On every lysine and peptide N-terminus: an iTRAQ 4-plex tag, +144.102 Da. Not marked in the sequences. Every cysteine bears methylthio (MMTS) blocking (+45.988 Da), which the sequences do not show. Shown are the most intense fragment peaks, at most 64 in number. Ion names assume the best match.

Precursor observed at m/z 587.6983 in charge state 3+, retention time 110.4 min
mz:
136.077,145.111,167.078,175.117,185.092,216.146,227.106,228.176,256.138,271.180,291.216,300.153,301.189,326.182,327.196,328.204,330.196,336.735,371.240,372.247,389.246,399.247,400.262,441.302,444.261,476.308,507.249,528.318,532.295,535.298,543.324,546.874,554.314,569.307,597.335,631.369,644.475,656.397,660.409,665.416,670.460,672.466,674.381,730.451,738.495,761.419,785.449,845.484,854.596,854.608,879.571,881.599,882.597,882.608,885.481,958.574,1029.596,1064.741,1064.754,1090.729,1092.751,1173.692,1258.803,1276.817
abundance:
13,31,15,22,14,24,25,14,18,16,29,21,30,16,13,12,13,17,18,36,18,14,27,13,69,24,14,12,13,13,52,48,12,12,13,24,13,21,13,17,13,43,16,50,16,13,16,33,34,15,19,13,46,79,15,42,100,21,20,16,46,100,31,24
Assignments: 145.111 is tag ion, 227.106 is y2-NH3, 336.735 is b4++, 400.262 is b3, 546.874 is b8++, 665.416 is b11-H2O++, 672.466 is b4, 854.608 is a6, 882.597 is b6, 1064.741 is a8, 1092.751 is b8, 1258.803 is b10-H2O, 1276.817 is b10
Best match: VGVKPLPLPSAVAQP
Certainty: 0.90
PTMs: only the fixed ones
Elemental formula: C77[13C]6H141N19[15N]2O20
Theoretical neutral mass: 1760.0804 Da
Precursor error: -4.1 ppm
Intensity explained: 24%
Backbone bonds with an ion: 5 of 14
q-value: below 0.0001
From protein: Phytoene/squalene synthase family protein (DN052_15185, A0A2W1K0G9)
Position in protein: 333-347
Organism: Acidithiobacillus ferrooxidans
Precursor neutral mass: 1760.073 Da
Order taken from the database: V1-V3, P5-L6, P7-L8, P9-S10, A11-P15

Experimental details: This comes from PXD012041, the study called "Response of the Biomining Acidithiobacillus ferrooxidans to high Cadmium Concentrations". Biological source: Acidithiobacillus ferrooxidans ATCC 53993. Conditions of this sample: strain: ATCC 53993; material: cells; itraq mix: control (114), adapted to 100 mM CdSO4 (115), 60 min shock in 75 mM CdSO4 (116). Enzyme used for proteolysis: trypsin. Instrument for these spectra: TripleTOF 5600.